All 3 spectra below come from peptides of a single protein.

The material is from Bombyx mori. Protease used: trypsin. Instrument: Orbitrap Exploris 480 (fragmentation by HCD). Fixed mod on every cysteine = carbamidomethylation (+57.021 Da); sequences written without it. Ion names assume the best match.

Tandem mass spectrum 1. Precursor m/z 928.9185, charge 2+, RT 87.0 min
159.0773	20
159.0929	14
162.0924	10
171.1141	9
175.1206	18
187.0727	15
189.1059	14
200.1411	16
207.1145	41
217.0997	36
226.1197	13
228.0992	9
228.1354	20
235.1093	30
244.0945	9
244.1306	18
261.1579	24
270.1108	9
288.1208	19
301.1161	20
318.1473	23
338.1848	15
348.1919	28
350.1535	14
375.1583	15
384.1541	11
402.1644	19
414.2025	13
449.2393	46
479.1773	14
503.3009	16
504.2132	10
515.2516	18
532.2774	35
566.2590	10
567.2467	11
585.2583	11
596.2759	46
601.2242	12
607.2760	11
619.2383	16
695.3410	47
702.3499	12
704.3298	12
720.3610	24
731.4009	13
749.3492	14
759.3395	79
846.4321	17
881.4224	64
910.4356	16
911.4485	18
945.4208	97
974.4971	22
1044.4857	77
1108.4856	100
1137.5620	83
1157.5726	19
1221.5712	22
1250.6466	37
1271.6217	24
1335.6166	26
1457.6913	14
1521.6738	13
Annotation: [(1108.4856, "y8"), (945.4208, "y7"), (759.3395, "y6"), (1044.4857, "y8-CH4SO"), (881.4224, "y7-CH4SO"), (695.3410, "y6-CH4SO"), (596.2759, "y5"), (449.2393, "y4"), (207.1145, "a2"), (217.0997, "b2-H2O"), (532.2774, "y5-CH4SO"), (235.1093, "b2"), (348.1919, "y3"), (1335.6166, "y10"), (1271.6217, "y10-CH4SO"), (261.1579, "y2"), (318.1473, "b3-H2O"), (1221.5712, "y9"), (301.1161, "int GEN"), (228.1354, "int NL"), (159.0773, "int TG"), (288.1208, "int TGE"), (1157.5726, "y9-CH4SO"), (402.1644, "int TGEN"), (244.1306, "y2-NH3"), (200.1411, "int NL-CO"), (619.2383, "b6-NH3"), (187.0727, "int GE"), (749.3492, "b7"), (350.1535, "int YW"), (159.0929, "Imm-W"), (414.2025, "int GENL"), (1521.6738, "y12"), (504.2132, "b5-H2O"), (244.0945, "int EN"), (270.1108, "int TGE-H2O")]
ID: FSTGENLYWYM(ox)TSNK (99%)

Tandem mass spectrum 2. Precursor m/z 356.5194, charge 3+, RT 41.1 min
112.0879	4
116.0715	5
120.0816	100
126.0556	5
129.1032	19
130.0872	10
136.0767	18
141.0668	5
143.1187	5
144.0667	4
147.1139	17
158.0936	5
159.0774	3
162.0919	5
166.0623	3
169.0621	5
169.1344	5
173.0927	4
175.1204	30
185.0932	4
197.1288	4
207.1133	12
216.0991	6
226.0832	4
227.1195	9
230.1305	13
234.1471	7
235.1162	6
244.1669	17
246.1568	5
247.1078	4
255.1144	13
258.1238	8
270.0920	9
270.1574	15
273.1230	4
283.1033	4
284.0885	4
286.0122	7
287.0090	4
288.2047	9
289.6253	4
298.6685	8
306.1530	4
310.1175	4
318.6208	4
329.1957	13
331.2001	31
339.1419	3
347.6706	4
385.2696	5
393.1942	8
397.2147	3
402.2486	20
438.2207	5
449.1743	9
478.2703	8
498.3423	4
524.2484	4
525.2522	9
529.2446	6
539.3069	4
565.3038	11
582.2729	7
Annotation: [(120.0816, "Imm-F"), (175.1204, "y1"), (402.2486, "y3"), (270.1574, "y4²⁺"), (288.2047, "y2"), (298.6685, "y5²⁺"), (529.2446, "b5"), (158.0936, "y1-NH3"), (539.3069, "y4"), (112.0879, "Imm-R-NH3")]
ID: (pyro)-QFVNGHNLR (99%)

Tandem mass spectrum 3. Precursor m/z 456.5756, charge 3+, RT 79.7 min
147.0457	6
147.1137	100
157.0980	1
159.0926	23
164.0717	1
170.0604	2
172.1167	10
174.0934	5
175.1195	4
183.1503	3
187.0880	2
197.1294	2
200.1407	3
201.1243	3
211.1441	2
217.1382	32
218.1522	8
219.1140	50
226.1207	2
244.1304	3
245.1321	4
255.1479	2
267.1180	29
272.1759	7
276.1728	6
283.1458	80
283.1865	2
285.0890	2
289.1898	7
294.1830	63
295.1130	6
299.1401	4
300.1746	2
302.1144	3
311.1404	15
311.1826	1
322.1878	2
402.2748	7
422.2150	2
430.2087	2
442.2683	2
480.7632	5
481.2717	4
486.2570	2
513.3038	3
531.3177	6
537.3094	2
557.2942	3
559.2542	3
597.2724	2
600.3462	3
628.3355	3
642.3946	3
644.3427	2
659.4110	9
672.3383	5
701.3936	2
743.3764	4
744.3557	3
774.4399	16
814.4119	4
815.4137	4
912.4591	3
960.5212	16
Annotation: [(147.1137, "y1"), (267.1180, "a2"), (159.0926, "Imm-W"), (960.5212, "y8"), (774.4399, "y7"), (659.4110, "y6"), (218.1522, "y2"), (402.2748, "y4"), (289.1898, "y3"), (295.1130, "b2"), (531.3177, "y5"), (480.7632, "y8²⁺"), (201.1243, "y2-NH3"), (513.3038, "y5-H2O"), (559.2542, "int WDKE"), (642.3946, "y6-NH3"), (200.1407, "y2-H2O"), (537.3094, "y9²⁺"), (442.2683, "int KELA"), (430.2087, "int WDK"), (486.2570, "int DKEL")]
ID: YMIWDKELAAK (99%)

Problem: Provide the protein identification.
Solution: SCP-related protein (733073, Q152R4).

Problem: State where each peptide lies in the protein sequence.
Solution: QFVNGHNLR (32-40), YMIWDKELAAK (60-70), FSTGENLYWYMTSNK (93-107).

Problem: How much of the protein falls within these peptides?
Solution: Residue count: 35 covered of 216 total (16%).